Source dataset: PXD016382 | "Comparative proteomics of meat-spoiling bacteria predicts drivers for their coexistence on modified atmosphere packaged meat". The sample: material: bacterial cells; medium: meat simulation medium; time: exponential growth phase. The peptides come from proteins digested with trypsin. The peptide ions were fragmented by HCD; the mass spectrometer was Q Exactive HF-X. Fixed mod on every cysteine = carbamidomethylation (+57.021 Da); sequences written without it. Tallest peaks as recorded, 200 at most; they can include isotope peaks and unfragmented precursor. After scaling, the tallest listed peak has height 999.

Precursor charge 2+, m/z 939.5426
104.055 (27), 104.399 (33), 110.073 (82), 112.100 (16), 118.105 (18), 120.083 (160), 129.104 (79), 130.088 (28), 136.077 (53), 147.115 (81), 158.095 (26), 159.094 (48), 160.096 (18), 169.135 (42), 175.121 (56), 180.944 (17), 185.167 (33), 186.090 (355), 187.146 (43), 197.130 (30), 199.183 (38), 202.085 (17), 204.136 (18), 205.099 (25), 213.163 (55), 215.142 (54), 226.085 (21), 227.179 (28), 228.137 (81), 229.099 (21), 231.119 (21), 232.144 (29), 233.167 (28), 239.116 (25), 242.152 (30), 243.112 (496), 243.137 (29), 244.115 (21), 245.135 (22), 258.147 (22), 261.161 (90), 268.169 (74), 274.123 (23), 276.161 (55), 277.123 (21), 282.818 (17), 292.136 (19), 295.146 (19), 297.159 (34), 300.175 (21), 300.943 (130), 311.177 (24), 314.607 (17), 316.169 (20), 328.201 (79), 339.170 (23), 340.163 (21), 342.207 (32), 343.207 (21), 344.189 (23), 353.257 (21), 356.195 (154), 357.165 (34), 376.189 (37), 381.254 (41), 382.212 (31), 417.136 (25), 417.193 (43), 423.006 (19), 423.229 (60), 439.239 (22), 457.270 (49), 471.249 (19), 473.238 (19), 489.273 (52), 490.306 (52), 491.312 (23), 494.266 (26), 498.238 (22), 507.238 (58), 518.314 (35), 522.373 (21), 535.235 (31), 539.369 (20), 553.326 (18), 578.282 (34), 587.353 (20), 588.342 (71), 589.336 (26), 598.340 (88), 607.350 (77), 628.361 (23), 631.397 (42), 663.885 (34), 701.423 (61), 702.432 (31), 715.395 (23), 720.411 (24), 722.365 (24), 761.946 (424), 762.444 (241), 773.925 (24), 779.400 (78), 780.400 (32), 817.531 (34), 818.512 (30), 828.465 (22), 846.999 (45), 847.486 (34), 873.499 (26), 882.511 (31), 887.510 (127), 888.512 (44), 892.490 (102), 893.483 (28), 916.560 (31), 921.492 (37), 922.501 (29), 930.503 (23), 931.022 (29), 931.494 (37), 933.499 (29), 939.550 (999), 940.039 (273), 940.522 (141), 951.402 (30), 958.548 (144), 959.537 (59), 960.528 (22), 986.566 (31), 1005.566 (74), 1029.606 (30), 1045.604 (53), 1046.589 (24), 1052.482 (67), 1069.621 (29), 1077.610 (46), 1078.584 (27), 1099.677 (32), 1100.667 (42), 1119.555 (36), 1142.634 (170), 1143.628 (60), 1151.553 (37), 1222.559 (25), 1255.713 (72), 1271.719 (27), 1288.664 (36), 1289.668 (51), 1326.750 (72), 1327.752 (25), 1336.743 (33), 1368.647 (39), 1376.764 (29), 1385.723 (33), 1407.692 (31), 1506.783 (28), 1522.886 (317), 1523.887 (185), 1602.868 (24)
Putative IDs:
  NAGLPVAIHILGDLAFEK: 0.99
Bond coverage: 15 of 17
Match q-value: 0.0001
Source protein: Amidohydrolase (RAK27_16275, A0AAW9K6H0)
Organism: Carnobacterium maltaromaticum
Observed mass: 1877.071 Da
Order not shown by the fragments: P5-V6, G12-D13
Peaks accounted for: 147.115 is y(1), 276.161 is y(2), 423.229 is y(3), 494.266 is y(4), 607.350 is y(5), 779.400 is y(7), 892.490 is y(8), 1005.566 is y(9), 1142.634 is y(10), 1255.713 is y(11), 628.361 is y(11)²⁺, 1326.750 is y(12), 663.885 is y(12)²⁺, 1522.886 is y(14), 761.946 is y(14)²⁺, 846.999 is y(16)²⁺, 882.511 is y(17)²⁺, 186.090 is b(2), 243.112 is b(3), 356.195 is b(4), 873.499 is b(9), 1099.677 is b(11), 1271.719 is b(13), 129.104 is y(1)-H2O, 130.088 is y(1)-NH3, 258.147 is y(2)-H2O, 589.336 is y(5)-H2O, 226.085 is b(3)-NH3, 339.170 is b(4)-NH3, 158.095 is a(2), 328.201 is a(4), 931.022 is p-NH3²⁺, 169.135 is PV-CO internal, 197.130 is PV internal, 199.183 is IL-CO internal, 227.179 is IL internal, 242.152 is AGL internal, 268.169 is GLP internal, 277.123 is FE internal, 381.254 is LPVA internal, 518.314 is PVAIH internal, 631.397 is PVAIHI internal, 110.073 is immonium H, 120.083 is immonium F, 244.115 is b(3)+i, 762.444 is y(14)²⁺+i, 780.400 is y(7)+i, 1143.628 is y(10)+i, 1327.752 is y(12)+i, 1523.887 is y(14)+i